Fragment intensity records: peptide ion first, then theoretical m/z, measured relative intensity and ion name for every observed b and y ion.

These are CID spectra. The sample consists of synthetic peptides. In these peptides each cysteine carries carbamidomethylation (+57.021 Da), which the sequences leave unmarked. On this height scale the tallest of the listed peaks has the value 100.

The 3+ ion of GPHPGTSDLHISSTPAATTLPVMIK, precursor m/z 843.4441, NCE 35
274.135 4 b6^2+
292.140 4 b3
391.237 2 y3
500.236 14 b10^2+
547.262 2 b6
556.778 28 b11^2+
571.336 12 y11^2+
587.359 18 y5
600.294 30 b12^2+
621.860 3 y12^2+
643.810 6 b13^2+
694.334 50 b14^2+
700.443 8 y6
708.892 3 y14^2+
742.860 2 b15^2+
749.321 18 b8
765.434 3 y15^2+
778.379 15 b16^2+
801.490 11 y7
813.897 24 b17^2+
833.963 5 y16^2+
862.405 6 b9
864.421 9 b18^2+
890.505 25 y17^2+
902.538 16 y8
914.945 7 b19^2+
971.487 22 b20^2+
973.575 12 y9
991.535 1 y19^2+
999.464 7 b10
1020.013 1 b21^2+
1042.059 2 y20^2+
1044.612 6 y10
1069.547 7 b22^2+
1070.570 11 y21^2+
1112.548 3 b11
1119.096 47 y22^2+
1135.068 3 b23^2+
1141.665 100 y11
1187.625 2 y23^2+
1191.610 5 b24^2+
1199.580 1 b12
1242.713 8 y12
1329.745 8 y13
1387.660 7 b14
1416.777 15 y14
1529.861 2 y15

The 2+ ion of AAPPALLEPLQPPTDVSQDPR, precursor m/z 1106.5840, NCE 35
521.308 2 b6
602.289 2 y5
634.392 7 b7
701.358 5 y6
725.370 2 y13^2+
763.435 31 b8
860.488 1 b9
917.432 2 y8
973.572 5 b10
1014.485 2 y9
1035.547 100 y19^2+
1111.538 2 y10
1198.683 1 b12
1239.596 3 y11
1449.733 36 y13
1511.810 1 b15
1578.776 7 y14
1610.879 2 b16
1691.860 3 y15
1940.996 5 b19

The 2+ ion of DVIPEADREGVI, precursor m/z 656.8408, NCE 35
215.103 6 b2
288.192 1 y3
328.187 11 b3
444.725 2 y8^2+
493.251 100 y9^2+
549.793 13 y10^2+
573.336 1 y5
599.327 3 y11^2+
625.319 2 b6
688.362 2 y6
759.400 2 y7
888.442 1 y8
985.495 64 y9
1025.490 2 b9
1098.579 2 y10

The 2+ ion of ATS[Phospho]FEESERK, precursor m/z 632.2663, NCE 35
303.214 47 y2
324.669 3 y5^2+
340.090 9 b3
389.190 16 y6^2+
432.257 7 y3
462.725 57 y7^2+
487.159 4 b4
519.289 51 y4
546.224 85 y8^2+
559.214 17 b9^2+
596.748 13 y9^2+
616.201 21 b5
648.331 40 y5
745.244 10 b6
777.374 26 y6
832.276 3 b7
924.442 100 y7
961.319 8 b8
1091.441 5 y8
1117.420 11 b9

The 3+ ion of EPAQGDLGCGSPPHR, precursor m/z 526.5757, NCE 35
253.645 11 y4^2+
297.161 5 y5^2+
325.672 2 y6^2+
405.687 2 y7^2+
409.231 5 y3
434.198 11 y8^2+
490.740 10 y9^2+
506.283 7 y4
548.254 8 y10^2+
576.764 100 y11^2+
640.794 10 y12^2+
650.337 2 y6
676.312 11 y13^2+
724.839 6 y14^2+

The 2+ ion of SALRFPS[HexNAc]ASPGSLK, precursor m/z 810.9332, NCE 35
260.197 3 y2
272.160 2 b3
347.229 4 y3
404.250 2 y4
428.262 30 b4
501.303 100 y5
517.269 2 b8^2+
523.772 2 y9^2+
560.785 2 b9^2+
575.330 37 b5
588.335 17 y6
609.312 3 b10^2+
637.822 2 b11^2+
659.372 12 y7
672.383 20 b6
675.357 7 y11^2+
681.338 11 b12^2+
731.899 5 y12^2+
737.880 5 b13^2+
767.417 9 y13^2+
949.484 8 y8
962.494 4 b7
1033.531 1 b8
1046.536 14 y9
1120.563 55 b9
1193.605 14 y10
1217.616 2 b10
1274.638 5 b11
1361.670 13 b12
1474.754 32 b13

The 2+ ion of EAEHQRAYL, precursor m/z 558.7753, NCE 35
295.165 11 y2
376.178 4 b6^2+
394.214 29 y6^2+
411.696 18 b7^2+
458.735 7 y7^2+
467.188 7 b4
493.228 100 b8^2+
494.254 14 y8^2+
522.303 14 y4
650.362 25 y5
787.421 14 y6
822.385 7 b7

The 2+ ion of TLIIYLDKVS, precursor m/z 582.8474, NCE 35
205.118 5 y2
215.139 8 b2
281.166 1 y5^2+
328.223 12 b3
333.213 4 y3
419.239 3 y7^2+
441.307 12 b4
448.240 9 y4
475.781 5 y8^2+
480.792 47 b8^2+
530.326 99 b9^2+
532.324 3 y9^2+
561.324 38 y5
604.370 8 b5
717.455 12 b6
724.388 21 y6
832.482 10 b7
837.472 16 y7
950.556 13 y8
960.576 100 b8
1059.645 62 b9

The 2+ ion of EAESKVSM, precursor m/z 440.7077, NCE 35
150.058 46 y1
201.087 5 b2
237.090 100 y2
330.130 3 b3
336.159 25 y3
340.668 17 y6^2+
376.186 2 y7^2+
464.254 35 y4
551.286 52 y5
644.325 3 b6
680.328 14 y6
731.357 5 b7

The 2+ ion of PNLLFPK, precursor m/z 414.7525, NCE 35
147.113 21 y1
212.103 59 b2
244.166 76 y2
252.663 6 y4^2+
309.205 6 y5^2+
325.187 51 b3
366.226 9 y6^2+
391.234 66 y3
438.271 17 b4
504.318 59 y4
585.340 34 b5
617.402 100 y5
682.392 31 b6
731.445 49 y6